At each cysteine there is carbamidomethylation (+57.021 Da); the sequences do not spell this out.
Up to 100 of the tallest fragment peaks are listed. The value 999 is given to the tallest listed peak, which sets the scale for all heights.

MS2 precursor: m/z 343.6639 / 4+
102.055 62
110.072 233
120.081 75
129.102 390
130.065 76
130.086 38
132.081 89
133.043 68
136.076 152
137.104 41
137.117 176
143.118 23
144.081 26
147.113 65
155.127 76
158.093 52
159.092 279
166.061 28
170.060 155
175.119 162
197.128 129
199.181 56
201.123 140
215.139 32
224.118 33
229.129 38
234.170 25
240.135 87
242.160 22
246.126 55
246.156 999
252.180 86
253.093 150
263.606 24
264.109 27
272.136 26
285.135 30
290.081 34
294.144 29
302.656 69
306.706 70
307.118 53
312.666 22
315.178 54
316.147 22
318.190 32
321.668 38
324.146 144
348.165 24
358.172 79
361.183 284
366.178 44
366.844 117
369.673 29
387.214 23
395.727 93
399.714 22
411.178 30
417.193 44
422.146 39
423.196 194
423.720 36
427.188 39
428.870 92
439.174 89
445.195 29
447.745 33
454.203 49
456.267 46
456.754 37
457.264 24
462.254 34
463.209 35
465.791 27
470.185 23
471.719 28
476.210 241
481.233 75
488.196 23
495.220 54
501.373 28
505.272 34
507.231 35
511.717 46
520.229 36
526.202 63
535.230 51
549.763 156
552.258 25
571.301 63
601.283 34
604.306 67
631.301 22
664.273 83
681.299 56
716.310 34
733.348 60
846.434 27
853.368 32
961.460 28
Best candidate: SWHDIEKDN(+0.98)AR
Est. probability: 99%
Modified residues: deamidation on N9
Chemical formula: C58H86N18O21
Precursor mass error: +3.6 ppm
Matched intensity: 50%
Taxon: Homo sapiens
Observed mass: 1370.626 Da
Peaks accounted for: Imm-E = 102.06, Imm-H = 110.07, y1-NH3 = 158.09, Imm-W = 159.09, y1 = 175.12, y2-NH3 = 229.13, a2 = 246.13, y2 = 246.16, int(HD) = 253.09, b4^2 = 263.61, y5-NH3^2 = 294.14, y5^2 = 302.66, int(WH) = 324.15, y6-H2O^2 = 358.17, y3 = 361.18, int(HDI) = 366.18, y9^3 = 366.84, b3 = 411.18, y7^2 = 423.72, y10^3 = 428.87, int(WHD) = 439.17, y4 = 476.21, y8^2 = 481.23, int(EKDN(+0.98)) = 488.20, int(HDIE) = 495.22, b4 = 526.20, y9^2 = 549.76, int(WHDI) = 552.26, y5 = 604.31, y6 = 733.35, y7 = 846.43, y8 = 961.46

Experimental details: The biological source of the sample is Homo sapiens. The sample: material: FFPE prostate tissue; extract: whole cell protein extract; method: super-SILAC spike-in, SAX fractionation, Q Exactive. The protease used was trypsin. The method of fragmentation was HCD.